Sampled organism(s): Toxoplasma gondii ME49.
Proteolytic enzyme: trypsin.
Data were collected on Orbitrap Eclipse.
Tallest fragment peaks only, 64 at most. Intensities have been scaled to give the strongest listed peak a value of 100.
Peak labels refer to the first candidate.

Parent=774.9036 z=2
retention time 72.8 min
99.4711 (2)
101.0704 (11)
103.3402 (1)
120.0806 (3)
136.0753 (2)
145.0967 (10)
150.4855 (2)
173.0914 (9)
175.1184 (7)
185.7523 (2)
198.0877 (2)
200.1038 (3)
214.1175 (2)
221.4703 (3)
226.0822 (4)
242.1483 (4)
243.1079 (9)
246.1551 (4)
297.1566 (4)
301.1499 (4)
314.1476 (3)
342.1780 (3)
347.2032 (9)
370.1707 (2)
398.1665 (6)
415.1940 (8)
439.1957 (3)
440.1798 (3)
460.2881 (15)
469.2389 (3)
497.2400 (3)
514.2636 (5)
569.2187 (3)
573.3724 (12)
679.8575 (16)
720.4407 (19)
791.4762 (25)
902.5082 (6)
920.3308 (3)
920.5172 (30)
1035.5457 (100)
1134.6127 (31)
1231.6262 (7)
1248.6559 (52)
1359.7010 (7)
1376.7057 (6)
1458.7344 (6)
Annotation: {"175.1184": "y1", "246.1551": "y2", "347.2032": "y3", "460.2881": "y4", "573.3724": "y5", "720.4407": "y6", "791.4762": "y7", "920.5172": "y8", "1035.5457": "y9", "1134.6127": "y10", "1248.6559": "y11", "1376.7057": "y12", "173.0914": "b2", "301.1499": "b3", "415.1940": "b4", "514.2636": "b5", "902.5082": "y8-18", "1231.6262": "y11-17", "1359.7010": "y12-17", "679.8575": "y12-18^2", "398.1665": "b4-17", "497.2400": "b5-17", "145.0967": "a2", "200.1038": "AQ internal", "214.1175": "NV internal", "243.1079": "QN internal", "314.1476": "AQN internal", "342.1780": "QNV internal", "101.0704": "imm(Q)", "120.0806": "imm(F)"}
Rank 1: TAQNVDEAFILTAR
Match confidence: 0.99
Formula: C67H109N19O23
Monoisotopic mass: 1547.7944 Da
Share of listed intensity explained: 90%
Bond coverage: 12 of 13
From protein: Small GTPase Rab2, putative (TGME49_312050, A0A125YL14)
Protein's organism: Toxoplasma gondii
Observed mass: 1547.793 Da
Stretches of unproven order: T1-A2